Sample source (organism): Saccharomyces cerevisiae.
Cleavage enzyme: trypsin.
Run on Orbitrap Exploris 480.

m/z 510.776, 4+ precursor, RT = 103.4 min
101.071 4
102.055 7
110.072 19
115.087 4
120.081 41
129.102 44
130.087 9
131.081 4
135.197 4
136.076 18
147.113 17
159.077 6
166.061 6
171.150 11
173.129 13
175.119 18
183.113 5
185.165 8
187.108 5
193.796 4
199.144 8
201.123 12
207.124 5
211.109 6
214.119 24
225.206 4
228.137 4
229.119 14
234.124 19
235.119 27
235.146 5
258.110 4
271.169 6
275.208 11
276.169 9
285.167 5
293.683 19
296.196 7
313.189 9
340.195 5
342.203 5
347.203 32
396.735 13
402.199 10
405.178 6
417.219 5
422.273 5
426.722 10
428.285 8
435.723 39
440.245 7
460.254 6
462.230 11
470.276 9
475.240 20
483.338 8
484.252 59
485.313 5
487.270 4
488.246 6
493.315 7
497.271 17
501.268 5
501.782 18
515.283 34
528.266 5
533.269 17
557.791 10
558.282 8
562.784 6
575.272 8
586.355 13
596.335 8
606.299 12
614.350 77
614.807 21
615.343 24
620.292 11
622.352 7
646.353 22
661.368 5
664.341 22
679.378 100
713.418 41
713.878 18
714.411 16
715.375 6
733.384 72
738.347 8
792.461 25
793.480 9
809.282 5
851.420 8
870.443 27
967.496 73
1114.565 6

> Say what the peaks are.
110.07 (imm H), 120.08 (imm F), 131.08 (a2), 159.08 (b2), 171.15 (int(VV-CO)), 173.13 (int(SI-CO)), 175.12 (y1), 183.11 (int(SI-H2O)), 199.14 (int(VV)), 201.12 (int(SI)), 207.12 (int(PH-CO)), 214.12 (int(VN)), 235.12 (int(PH)), 258.11 (int(ADA)), 276.17 (y2), 313.19 (int(VVN)), 347.20 (y3), 402.20 (b4), 426.72 (y8-H2O++), 435.72 (y8++), 460.25 (int(VVNF)), 462.23 (y4), 484.25 (y9++), 497.27 (b5-H2O), 515.28 (b5), 533.27 (y5), 557.79 (y10++), 586.36 (a6), 596.34 (b6-H2O), 606.30 (y11-NH3++), 614.35 (b6), 614.81 (y11++), 646.35 (y6), 664.34 (y12++), 713.42 (b7), 713.88 (y13++), 715.38 (y7-H2O), 733.38 (y7), 870.44 (y8), 967.50 (y9), 1114.57 (y10)

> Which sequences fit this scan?
TGDKLVVVNFPHSIADATR, probability 0.99

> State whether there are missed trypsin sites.
Total missed: 1 (after K4).

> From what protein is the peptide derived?
Altered inheritance of mitochondria protein 36, mitochondrial (AIM36, Q03798), residues 202 to 220.